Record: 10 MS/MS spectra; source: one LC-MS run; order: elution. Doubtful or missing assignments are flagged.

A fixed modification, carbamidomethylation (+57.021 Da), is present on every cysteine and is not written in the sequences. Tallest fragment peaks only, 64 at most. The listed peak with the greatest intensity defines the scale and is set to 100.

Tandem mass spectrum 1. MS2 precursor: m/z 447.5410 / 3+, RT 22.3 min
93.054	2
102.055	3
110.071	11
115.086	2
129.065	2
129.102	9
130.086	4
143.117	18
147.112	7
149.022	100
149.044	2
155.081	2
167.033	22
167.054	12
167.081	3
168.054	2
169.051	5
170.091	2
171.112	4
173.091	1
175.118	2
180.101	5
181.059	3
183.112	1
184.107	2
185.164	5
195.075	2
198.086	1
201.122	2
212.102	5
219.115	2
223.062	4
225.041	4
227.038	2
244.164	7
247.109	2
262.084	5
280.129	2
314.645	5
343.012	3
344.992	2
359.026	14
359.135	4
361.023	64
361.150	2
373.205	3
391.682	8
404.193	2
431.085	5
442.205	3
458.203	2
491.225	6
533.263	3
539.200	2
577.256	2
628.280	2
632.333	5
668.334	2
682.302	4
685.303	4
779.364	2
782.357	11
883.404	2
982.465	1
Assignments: -
Possible sequences: none found
Observed mass: 1339.601 Da

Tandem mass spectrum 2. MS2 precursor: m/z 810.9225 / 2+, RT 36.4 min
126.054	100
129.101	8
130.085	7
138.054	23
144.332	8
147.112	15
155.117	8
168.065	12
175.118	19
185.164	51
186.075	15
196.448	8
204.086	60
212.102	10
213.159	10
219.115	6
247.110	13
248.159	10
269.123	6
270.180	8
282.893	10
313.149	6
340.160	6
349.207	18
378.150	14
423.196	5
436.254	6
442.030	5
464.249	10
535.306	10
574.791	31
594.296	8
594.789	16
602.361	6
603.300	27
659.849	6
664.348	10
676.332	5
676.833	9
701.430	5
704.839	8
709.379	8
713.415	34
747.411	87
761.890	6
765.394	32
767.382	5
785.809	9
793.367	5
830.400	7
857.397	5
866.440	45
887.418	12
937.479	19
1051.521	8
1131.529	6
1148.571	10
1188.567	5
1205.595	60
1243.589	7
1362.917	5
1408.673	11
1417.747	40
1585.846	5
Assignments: -
Possible sequences: unknown
Observed mass: 1619.830 Da

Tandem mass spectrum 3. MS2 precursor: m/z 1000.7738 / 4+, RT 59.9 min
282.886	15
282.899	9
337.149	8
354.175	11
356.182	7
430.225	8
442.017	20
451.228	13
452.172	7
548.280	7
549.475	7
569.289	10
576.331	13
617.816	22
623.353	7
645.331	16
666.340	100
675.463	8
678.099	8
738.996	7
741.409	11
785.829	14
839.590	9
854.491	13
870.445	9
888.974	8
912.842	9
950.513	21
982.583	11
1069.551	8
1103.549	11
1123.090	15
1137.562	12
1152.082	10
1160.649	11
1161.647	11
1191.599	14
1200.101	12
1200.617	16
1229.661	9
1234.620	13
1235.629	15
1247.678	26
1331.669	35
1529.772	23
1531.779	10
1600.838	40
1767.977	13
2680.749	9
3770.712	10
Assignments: -
Possible sequences: unknown
Observed mass: 3999.066 Da

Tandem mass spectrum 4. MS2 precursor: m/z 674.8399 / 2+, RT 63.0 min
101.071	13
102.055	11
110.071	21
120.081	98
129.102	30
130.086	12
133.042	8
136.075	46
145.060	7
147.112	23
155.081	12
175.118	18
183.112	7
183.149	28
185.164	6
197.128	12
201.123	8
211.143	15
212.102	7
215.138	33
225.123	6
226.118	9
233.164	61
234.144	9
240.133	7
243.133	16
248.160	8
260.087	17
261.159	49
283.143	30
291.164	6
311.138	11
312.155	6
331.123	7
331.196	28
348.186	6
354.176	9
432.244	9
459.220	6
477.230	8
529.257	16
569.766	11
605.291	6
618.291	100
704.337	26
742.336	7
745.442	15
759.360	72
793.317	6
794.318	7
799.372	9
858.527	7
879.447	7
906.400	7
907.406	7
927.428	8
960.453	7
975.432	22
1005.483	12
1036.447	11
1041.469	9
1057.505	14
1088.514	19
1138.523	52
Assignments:
y1: 147.112
y2: 234.144
y3: 348.186
y4: 477.230
y5: 605.291
y7: 759.360
y9: 975.432
y10: 1088.514
b2: 261.159
y1-H2O: 129.102
y1-NH3: 130.086
y4-H2O: 459.220
y7-NH3: 742.336
a2: 233.164
internal ENS: 331.123
Q immonium: 101.071
E immonium: 102.055
F immonium: 120.081
Possible sequences:
1) FLLSEPGQENSK [0.99]
Precursor mass error: -1.3 ppm
Backbone bonds with an ion: 8 of 11
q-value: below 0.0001
Observed mass: 1347.665 Da

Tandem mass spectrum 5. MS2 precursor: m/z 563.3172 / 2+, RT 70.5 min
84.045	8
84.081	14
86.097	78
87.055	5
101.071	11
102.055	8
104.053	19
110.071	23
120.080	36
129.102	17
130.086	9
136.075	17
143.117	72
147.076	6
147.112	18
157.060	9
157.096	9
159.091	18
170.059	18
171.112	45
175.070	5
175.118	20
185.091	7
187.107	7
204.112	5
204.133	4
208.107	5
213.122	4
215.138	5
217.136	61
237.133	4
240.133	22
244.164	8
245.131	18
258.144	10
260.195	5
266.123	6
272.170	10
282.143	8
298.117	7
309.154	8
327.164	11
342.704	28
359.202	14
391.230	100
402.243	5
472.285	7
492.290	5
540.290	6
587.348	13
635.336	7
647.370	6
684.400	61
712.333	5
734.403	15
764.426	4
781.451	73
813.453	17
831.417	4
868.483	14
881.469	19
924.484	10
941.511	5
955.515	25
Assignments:
y1: 175.118
y5: 587.348
y6: 684.400
y6 2+: 342.704
y7: 781.451
y7 2+: 391.230
y8: 868.483
y9: 955.515
b2: 171.112
b3: 258.144
y7-NH3: 764.426
b3-H2O: 240.133
b4-H2O: 327.164
a2: 143.117
internal SS-CO: 147.076
internal SS-H2O: 157.060
internal SP-CO: 157.096
internal SS: 175.070
internal SP: 185.091
internal SPP: 282.143
E-H2O immonium: 84.045
L/I immonium: 86.097
E immonium: 102.055
Possible sequences:
1) GLSSPPGLLER [0.99]
Precursor mass error: +0.8 ppm
Backbone bonds with an ion: 6 of 10
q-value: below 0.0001
Observed mass: 1124.620 Da

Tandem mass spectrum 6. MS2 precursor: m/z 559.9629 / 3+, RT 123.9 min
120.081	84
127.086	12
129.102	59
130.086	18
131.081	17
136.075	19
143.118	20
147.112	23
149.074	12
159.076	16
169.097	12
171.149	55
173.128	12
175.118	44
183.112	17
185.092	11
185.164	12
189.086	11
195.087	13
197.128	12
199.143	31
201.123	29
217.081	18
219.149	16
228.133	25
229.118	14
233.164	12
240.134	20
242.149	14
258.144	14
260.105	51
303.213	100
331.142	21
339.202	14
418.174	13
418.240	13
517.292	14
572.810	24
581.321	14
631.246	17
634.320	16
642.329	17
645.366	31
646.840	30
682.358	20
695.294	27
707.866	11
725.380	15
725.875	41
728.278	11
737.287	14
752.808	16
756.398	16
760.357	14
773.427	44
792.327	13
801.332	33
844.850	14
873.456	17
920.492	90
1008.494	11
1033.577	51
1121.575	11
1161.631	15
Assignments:
y1: 175.118
y2: 303.213
y3: 418.240
y5: 645.366
y6: 773.427
y7: 920.492
y8: 1033.577
y8 2+: 517.292
y9: 1161.631
y9 2+: 581.321
y10 2+: 646.840
y11 2+: 682.358
y12 2+: 725.875
b3: 228.133
y6-NH3: 756.398
y9-NH3 2+: 572.810
internal SA-CO: 131.081
internal SA: 159.076
internal LS-CO: 173.128
internal LS-H2O: 183.112
internal LS: 201.123
internal LD: 229.118
internal GLS-H2O: 240.134
internal QL: 242.149
internal GLS: 258.144
internal MQ: 260.105
internal AMQ: 331.142
internal SAMQ: 418.174
F immonium: 120.081
Possible sequences:
1) GGLSAMQLFQNLDKR [0.99]
Precursor mass error: +0.0 ppm
Backbone bonds with an ion: 11 of 14
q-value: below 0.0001
Observed mass: 1676.867 Da

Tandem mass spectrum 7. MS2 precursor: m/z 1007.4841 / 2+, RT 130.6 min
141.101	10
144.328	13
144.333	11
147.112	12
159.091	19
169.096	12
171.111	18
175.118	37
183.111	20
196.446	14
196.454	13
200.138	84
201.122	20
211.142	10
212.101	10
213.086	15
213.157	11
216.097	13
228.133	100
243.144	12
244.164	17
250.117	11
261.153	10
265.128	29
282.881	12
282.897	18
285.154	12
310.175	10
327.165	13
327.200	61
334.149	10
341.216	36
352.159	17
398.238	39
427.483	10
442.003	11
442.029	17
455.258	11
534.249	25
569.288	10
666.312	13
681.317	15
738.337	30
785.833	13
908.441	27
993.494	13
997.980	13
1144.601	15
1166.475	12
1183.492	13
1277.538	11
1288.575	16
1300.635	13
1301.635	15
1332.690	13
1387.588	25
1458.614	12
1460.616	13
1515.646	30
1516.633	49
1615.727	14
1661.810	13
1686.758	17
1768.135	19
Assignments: -
Possible sequences: no confident match
Observed mass: 2012.954 Da

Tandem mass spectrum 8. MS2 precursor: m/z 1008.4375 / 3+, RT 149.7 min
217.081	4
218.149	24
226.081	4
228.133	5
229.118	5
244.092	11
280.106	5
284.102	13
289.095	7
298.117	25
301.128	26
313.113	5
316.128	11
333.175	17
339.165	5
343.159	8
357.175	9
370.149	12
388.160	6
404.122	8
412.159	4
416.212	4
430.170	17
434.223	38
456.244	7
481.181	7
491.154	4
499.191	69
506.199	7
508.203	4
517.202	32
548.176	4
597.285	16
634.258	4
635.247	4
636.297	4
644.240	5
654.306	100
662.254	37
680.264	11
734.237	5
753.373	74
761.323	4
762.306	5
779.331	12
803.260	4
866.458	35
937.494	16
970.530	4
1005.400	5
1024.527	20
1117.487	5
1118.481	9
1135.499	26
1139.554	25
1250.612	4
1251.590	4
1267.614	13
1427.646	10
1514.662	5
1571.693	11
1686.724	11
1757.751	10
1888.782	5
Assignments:
y2: 218.149
y3: 333.175
y4: 434.223
y5: 597.285
y6: 654.306
y7: 753.373
y8: 866.458
y9: 937.494
y10: 1024.527
y11: 1139.554
y12: 1267.614
y13: 1427.646
y14: 1514.662
y15: 1571.693
y16: 1686.724
y17: 1757.751
y18: 1888.782
b2: 316.128
b3: 430.170
b4: 517.202
b5: 680.264
b6: 779.331
b9: 1135.499
y4-H2O: 416.212
y6-H2O: 636.297
b2-H2O: 298.117
b3-H2O: 412.159
b4-H2O: 499.191
b5-H2O: 662.254
b6-H2O: 761.323
b6-NH3: 762.306
b9-H2O: 1117.487
b9-NH3: 1118.481
internal TD: 217.081
internal EN-H2O: 226.081
internal NL: 228.133
internal VE: 229.118
internal EN: 244.092
internal CQ: 289.095
internal WN: 301.128
internal ENL-H2O: 339.165
internal VEN: 343.159
internal ENL: 357.175
internal WNS-H2O: 370.149
internal WNS: 388.160
internal CQD: 404.122
internal VENL: 456.244
internal SCQD: 491.154
Possible sequences:
1) [Acetyl]-SWNSYVENLMADGSCQDSAIVGYTDAK [0.99]
Precursor mass error: -1.8 ppm
Backbone bonds with an ion: 22 of 26
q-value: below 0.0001
Observed mass: 3022.291 Da

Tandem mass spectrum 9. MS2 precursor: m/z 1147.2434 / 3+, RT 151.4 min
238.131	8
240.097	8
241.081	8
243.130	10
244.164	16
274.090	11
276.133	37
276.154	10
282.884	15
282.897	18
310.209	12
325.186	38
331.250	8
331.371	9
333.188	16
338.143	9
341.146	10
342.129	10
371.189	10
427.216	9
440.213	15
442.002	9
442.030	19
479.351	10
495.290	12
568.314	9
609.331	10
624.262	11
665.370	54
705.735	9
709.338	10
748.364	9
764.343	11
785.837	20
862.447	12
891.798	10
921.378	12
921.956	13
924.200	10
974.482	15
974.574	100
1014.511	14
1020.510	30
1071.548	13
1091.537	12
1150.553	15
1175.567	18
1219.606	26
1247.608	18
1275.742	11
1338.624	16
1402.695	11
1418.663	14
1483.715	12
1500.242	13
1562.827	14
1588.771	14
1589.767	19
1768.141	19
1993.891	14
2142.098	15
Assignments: -
Possible sequences: unassigned
Observed mass: 3438.708 Da

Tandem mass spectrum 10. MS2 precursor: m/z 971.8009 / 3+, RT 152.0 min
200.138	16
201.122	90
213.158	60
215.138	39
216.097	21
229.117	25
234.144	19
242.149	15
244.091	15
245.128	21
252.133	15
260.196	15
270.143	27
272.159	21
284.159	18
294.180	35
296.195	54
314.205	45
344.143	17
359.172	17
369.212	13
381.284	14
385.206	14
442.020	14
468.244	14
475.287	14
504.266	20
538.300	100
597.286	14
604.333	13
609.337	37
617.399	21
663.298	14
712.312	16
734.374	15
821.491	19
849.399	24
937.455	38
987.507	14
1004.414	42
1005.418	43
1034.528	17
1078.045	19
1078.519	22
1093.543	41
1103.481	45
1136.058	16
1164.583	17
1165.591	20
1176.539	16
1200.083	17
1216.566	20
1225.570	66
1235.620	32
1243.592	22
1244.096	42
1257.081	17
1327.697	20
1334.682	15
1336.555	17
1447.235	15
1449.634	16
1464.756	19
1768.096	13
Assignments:
y2: 260.196
y4: 504.266
y6: 734.374
y7: 849.399
y10: 1225.570
b2: 229.117
b3: 344.143
b11: 1176.539
y6-NH3 2+: 359.172
a2: 201.122
Possible sequences:
1) DLDPSSLYDGLIENGVFTQDMVDEIK [0.90]
Precursor mass error: +5.9 ppm
Backbone bonds with an ion: 8 of 25
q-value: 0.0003
Observed mass: 2912.381 Da
Probably co-isolated: APTVWGALHGLETFSQLVYEDEYGTK, charge 3, m/z 971.15; its peaks: b3 270.143, b4 369.212, y4 468.244, y5 597.286, y6 712.312, y8 1004.414, y9 1103.481, y10 1216.566

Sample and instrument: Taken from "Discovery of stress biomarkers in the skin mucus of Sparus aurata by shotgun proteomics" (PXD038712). Sample: Sparus aurata. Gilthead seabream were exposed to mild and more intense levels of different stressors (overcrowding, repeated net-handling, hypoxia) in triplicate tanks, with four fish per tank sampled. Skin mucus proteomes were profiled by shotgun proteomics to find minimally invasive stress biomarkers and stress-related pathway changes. Recorded for this sample: material: skin mucus; treatment: repeated net-handling. Proteolysis was carried out with trypsin. Acquired on Q Exactive.